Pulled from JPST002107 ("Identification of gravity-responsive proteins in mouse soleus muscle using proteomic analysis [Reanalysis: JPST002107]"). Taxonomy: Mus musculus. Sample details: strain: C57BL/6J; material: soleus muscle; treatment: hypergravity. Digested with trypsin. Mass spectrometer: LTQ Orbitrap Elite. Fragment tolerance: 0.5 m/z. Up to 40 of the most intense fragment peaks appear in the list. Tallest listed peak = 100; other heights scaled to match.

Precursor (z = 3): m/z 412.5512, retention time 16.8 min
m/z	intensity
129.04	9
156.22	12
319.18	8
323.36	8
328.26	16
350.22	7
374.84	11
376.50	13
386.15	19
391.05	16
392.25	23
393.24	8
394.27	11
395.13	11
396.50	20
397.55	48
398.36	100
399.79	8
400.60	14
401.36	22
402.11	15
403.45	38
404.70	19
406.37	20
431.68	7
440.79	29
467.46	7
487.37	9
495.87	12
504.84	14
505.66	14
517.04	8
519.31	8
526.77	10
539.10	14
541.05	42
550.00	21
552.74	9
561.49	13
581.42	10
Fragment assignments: 156.22 y_1; 319.18 y_6-H2O²⁺; 328.26 y_6²⁺ or a_3; 350.22 y_3; 431.68 y_9-H2O²⁺; 440.79 y_9²⁺; 487.37 y_4; 504.84 y_10²⁺; 541.05 b_11²⁺; 561.49 y_11²⁺; 581.42 b_6
Ranking:
* (carb)-ALKGPAPAHGHH (confidence 85%)
Theoretical neutral mass: 1234.6319 Da
Precursor mass error: -0.1 ppm
Bonds covered: 7 of 11
Protein: ATP synthase F(0) complex subunit j, mitochondrial (Atp5mj, P56379)
Taxon: Mus musculus
Neutral mass: 1234.632 Da